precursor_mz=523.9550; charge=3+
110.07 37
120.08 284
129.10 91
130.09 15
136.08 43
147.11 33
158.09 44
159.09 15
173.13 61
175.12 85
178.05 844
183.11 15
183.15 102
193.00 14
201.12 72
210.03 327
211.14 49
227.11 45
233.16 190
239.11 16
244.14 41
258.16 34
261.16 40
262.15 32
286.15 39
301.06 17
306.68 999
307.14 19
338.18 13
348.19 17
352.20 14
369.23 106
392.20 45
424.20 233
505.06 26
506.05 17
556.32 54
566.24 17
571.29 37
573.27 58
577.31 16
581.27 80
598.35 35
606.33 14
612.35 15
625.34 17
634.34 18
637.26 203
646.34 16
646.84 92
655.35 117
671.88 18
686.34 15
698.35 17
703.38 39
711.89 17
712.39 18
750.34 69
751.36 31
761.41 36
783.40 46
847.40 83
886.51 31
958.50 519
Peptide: FLSIERPDSRPPR
Reliability: 99%
PTMs: none; Elemental formula: C69H112N22O20; Theoretical neutral mass: 1568.8423 Da; Precursor mass error: +0.5 ppm; Matched intensity: 50%; Bonds covered: 6 of 12; Observed mass: 1568.843 Da
What each peak is:
306.68: y5++
958.50: b8
120.08: Imm-F
233.16: a2
655.35: y11++
369.23: y3
646.84: y11-NH3++
175.12: y1
201.12: int. LS
173.13: int. LS-CO
158.09: y1-NH3
244.14: int. SR
261.16: b2
703.38: y12-NH3++
286.15: int. ER
258.16: int. ER-CO
712.39: y12++ isotope
348.19: b3
711.89: y12++
646.34: y11-H2O++
183.11: int. LS-H2O
612.35: y5
352.20: y3-NH3

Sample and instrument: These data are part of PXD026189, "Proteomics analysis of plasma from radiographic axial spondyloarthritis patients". This one is from Homo sapiens. Plasma proteomics of biologic-naive axial spondyloarthritis patients before and during treatment with the TNF inhibitor adalimumab, sampled at baseline, day 3-5, week 2 and week 14. Patients were classified as responders or non-responders by ASAS20 at week 14 to find markers of treatment effect and response. The sample: material: depleted plasma; treatment: adalimumab; clinical group: axial spondyloarthritis, non-responder. Digestion was done with trypsin. Recorded on Q Exactive HF.